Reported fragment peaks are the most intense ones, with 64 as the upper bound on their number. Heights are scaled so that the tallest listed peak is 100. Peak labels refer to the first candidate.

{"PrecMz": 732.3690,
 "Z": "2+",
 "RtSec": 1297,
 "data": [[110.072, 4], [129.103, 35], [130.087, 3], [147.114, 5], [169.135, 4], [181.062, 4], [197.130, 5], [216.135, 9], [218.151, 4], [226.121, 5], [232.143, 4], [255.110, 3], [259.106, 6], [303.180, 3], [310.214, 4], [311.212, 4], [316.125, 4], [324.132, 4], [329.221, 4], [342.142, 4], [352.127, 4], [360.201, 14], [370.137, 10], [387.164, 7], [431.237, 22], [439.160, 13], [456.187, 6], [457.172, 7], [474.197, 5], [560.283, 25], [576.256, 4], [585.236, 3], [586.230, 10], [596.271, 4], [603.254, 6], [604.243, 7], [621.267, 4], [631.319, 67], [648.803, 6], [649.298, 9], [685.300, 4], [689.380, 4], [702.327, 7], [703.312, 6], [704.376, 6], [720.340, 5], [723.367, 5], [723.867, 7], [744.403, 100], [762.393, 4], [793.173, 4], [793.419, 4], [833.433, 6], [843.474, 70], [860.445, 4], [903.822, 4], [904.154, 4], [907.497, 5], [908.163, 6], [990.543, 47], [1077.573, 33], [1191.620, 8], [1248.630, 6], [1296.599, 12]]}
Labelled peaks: 232.143 y2 | 255.110 b4-18 | 259.106 SGN internal | 303.180 y3 | 316.125 GSGN internal | 360.201 y4 | 370.137 b5-17 | 387.164 b5 | 431.237 y5 | 456.187 b6-18 | 457.172 b6-17 | 474.197 b6 | 560.283 y6 | 603.254 b7-18 | 604.243 b7-17 | 621.267 b7 | 631.319 y7 | 702.327 b8-18 | 703.312 b8-17 | 720.340 b8 | 723.367 prec-18^2 | 723.867 prec-18^2 isotope | 744.403 y8 | 843.474 y9 | 990.543 y10 | 1077.573 y11 | 1191.620 y12 | 1248.630 y13
Proposed peptide: AGSGNSFVLAEAGAGR
ID confidence: almost certain, 99%
Modifications: none; Formula: C61H98N20O22; Error: +4.8 ppm; Explained intensity: 69%; Backbone bonds with an ion: 12 of 15; From protein: 2Fe-2S ferredoxin-type iron-sulfur binding domain protein (DEACI_0771, A0A8S0XXD4); Protein positions: 469-484; Precursor neutral mass: 1462.723 Da; Order not fixed by the main ion series: A1-S3, G15-R16

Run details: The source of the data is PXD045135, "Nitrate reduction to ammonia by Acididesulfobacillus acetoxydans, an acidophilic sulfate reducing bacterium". The sample was obtained from Acididesulfobacillus acetoxydans. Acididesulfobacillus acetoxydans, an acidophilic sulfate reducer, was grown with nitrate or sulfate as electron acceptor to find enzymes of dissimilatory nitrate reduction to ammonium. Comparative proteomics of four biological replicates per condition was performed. Conditions of this sample: strain: DSM 29876; material: cells; medium: anoxic basal medium with glycerol and yeast extract; time: mid-exponential phase; treatment: nitrate as electron acceptor (20 mM nitrate). The protease used was trypsin. Note that the data were acquired on Orbitrap Exploris 480 with HCD fragmentation.